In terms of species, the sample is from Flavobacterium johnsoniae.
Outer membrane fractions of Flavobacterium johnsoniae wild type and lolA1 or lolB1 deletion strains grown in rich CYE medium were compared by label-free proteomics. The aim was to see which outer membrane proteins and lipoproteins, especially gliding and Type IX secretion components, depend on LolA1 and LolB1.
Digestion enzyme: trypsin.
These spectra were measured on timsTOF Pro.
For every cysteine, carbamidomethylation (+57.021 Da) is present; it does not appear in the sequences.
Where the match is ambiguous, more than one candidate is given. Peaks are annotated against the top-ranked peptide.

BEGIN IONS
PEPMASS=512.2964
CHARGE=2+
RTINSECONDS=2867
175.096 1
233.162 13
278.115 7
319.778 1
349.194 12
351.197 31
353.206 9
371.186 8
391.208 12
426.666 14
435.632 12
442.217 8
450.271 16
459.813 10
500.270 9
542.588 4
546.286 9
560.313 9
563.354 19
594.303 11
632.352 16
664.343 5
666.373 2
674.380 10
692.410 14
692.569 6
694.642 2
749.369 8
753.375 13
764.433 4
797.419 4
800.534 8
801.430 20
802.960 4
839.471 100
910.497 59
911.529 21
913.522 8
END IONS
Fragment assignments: 351.20 = y3 | 450.27 = y4 | 563.35 = y5 | 692.41 = y6 | 839.47 = y7 | 910.50 = y8 | 674.38 = y6-H2O
Top hit: LAFELVGFK, probability 99%
Modified residues: none | Molecular formula: C51H78N10O12 | Precursor error: -1.8 ppm | Intensity explained: 48% | Organism: Flavobacterium johnsoniae | Neutral mass: 1022.578 Da | Order not fixed by the main ion series: G7-K9